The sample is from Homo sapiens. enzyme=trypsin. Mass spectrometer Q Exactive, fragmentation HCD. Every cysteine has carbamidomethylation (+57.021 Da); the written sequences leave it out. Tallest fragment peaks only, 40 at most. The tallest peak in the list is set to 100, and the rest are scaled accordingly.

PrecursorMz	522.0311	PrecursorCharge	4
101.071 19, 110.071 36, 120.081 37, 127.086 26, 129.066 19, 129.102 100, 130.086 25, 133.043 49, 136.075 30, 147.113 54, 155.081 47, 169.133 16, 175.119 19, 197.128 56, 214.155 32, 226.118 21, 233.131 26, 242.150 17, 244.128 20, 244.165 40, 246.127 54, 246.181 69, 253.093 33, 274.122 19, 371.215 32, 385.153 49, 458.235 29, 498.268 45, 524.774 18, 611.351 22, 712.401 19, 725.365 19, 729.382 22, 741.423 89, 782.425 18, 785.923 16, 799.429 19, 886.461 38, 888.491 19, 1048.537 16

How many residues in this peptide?
Peptide length = 18 residues.

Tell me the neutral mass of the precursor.
The expression (m/z − 1.00728) × 4 evaluates to 2084.095 Da.

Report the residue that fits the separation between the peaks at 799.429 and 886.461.
Peak-to-peak difference 87.032; matches serine (S), residue mass 87.032.

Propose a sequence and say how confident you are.
1) QICILDKVTQSSTIHDVK, probability 99%

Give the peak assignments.
y1 147.113
y2 246.181
y4 498.268
y5 611.351
y6 712.401
y7 799.429
y8 886.461
y13 2+ 729.382
y14 2+ 785.923
b2 242.150
y1-H2O 129.102
y1-NH3 130.086
b3-NH3 385.153
b6-H2O 725.365
a1 101.071
a2 214.155
Imm-H 110.071
Imm-C(cam) 133.043

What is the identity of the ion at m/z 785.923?
That peak, m/z 785.923, is y14 2+: the last 14 residues (LDKVTQSSTIHDVK), charge 2+.

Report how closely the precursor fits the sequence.
The calculated m/z is 522.0307, so the error is +0.8 ppm.